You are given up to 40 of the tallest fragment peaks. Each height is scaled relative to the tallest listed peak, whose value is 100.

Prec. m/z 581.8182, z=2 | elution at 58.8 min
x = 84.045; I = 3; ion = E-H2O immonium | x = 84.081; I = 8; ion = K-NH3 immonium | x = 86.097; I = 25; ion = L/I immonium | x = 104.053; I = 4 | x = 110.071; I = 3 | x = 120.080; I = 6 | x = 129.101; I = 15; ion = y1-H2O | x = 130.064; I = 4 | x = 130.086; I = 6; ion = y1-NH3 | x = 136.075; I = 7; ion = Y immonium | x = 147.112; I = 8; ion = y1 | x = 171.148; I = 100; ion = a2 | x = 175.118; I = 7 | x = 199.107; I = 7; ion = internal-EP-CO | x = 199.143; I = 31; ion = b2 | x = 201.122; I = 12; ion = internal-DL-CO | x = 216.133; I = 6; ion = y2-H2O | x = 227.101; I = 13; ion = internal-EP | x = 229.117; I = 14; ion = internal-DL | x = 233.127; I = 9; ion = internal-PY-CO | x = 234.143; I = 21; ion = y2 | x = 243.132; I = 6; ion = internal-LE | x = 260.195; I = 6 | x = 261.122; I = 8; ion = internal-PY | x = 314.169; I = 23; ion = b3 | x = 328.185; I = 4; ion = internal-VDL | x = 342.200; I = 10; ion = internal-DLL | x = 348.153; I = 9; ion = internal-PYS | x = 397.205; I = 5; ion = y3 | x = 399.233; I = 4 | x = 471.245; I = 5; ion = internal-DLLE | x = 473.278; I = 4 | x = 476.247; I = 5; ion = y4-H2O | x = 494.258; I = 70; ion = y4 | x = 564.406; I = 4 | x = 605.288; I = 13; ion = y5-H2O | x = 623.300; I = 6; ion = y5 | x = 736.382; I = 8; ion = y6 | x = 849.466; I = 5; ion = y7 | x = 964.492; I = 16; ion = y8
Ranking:
#1 VVDLLEPYSK	0.99
Molecular formula: C54H87N11O17
Monoisotopic mass: 1161.6281 Da
Source protein: ATP synthase subunit beta (atpD, A0A0K2G7Z8)
Protein positions: 141-150
Protein's organism: Nitrospira moscoviensis
Observed mass: 1161.622 Da

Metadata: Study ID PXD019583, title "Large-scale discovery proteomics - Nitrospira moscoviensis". The sample material stems from Nitrospira moscoviensis. Recorded for this sample: run type: fraction series; strain: M-1; genome: NZ_CP011801.1; material: cells; medium: NOB mineral salts medium with nitrite; setting: membrane bioreactor, steady state; extract: soluble protein fraction, high pH reversed-phase fractionated; fraction: high pH fraction 4. Cleavage enzyme: trypsin. Acquisition instrument: Q Exactive.